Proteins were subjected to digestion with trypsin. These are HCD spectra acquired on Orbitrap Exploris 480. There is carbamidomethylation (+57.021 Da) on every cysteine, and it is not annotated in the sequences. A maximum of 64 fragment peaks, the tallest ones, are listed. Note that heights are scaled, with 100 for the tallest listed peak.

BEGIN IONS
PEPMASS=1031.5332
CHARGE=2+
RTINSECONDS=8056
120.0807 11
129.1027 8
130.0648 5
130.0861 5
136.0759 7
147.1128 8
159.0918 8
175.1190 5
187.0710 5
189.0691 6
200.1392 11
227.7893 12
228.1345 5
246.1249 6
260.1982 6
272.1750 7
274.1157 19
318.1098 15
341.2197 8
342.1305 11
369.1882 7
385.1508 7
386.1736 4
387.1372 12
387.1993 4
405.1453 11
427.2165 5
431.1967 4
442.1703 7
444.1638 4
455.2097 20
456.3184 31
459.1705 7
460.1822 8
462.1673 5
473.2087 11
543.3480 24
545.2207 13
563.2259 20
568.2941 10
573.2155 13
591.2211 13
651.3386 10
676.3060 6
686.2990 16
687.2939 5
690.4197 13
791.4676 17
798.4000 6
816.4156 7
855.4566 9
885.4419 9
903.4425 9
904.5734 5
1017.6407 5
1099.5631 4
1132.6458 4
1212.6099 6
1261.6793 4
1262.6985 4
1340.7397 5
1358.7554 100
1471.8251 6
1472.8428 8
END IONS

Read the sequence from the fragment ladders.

In neutral form, the 2+ precursor at m/z 1031.5332 has a mass of 2061.052 Da.

For the y series, read from the C-terminus and start from water plus a proton (19.018):
y1 147.1128: +128.0950 = K
y2 260.1982: +113.0854 = L/I
y4 456.3184: +196.1202 = a gap that may be P + V (this step gives no order)
y5 543.3480: +87.0296 = S
y6 690.4197: +147.0717 = F
y7 791.4676: +101.0479 = T
y9 1017.6407: +226.1731 = a gap consistent with L/I + L/I
y 1358.7554: +341.1147 = an open gap
y 1471.8251: +113.0697 = L/I
Taking the last y ion from MH+ leaves 590.23 = an open gap

b-ion ladder, read starting at the N-terminus, from a single proton (1.007):
b2 189.0691: +188.0618 = a gap that may be G + M, or S + T (this step gives no order)
b3 318.1098: +129.0407 = E
b4 405.1453: +87.0355 = S
b5 591.2211: +186.0758 = W

Combined: <188.0618>ESWL<341.1147><226.1731>TFS<196.1202>LK. These steps give only the mass of each gap. L is written for L/I.

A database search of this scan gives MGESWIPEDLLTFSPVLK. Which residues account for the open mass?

MG weighs 188.062, for the gap of 188.0618.
PED weighs 341.122, for the gap of 341.1147.
LL weighs 226.168, for the gap of 226.1731.
PV weighs 196.121, for the gap of 196.1202.
The whole peptide comes to 2061.049 Da, against 2061.052 measured.

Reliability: 99%
Assigned peaks: [(1358.7554, "y12"), (456.3184, "y4"), (543.3480, "y5"), (563.2259, "a5"), (455.2097, "int(IPED)"), (791.4676, "y7"), (686.2990, "b6-H2O"), (318.1098, "b3"), (591.2211, "b5"), (690.4197, "y6"), (573.2155, "b5-H2O"), (387.1372, "b4-H2O"), (405.1453, "b4"), (120.0807, "F immonium"), (342.1305, "int(PED)"), (568.2941, "int(PEDLL)"), (129.1027, "y1-H2O"), (159.0918, "W immonium"), (147.1128, "y1"), (460.1822, "int(GESW)"), (1471.8251, "y13"), (260.1982, "y2"), (189.0691, "b2"), (1017.6407, "y9"), (187.0710, "int(GE)"), (130.0861, "y1-NH3"), (1340.7397, "y12-H2O"), (1261.6793, "y11"), (387.1993, "int(SWI)"), (1132.6458, "y10")]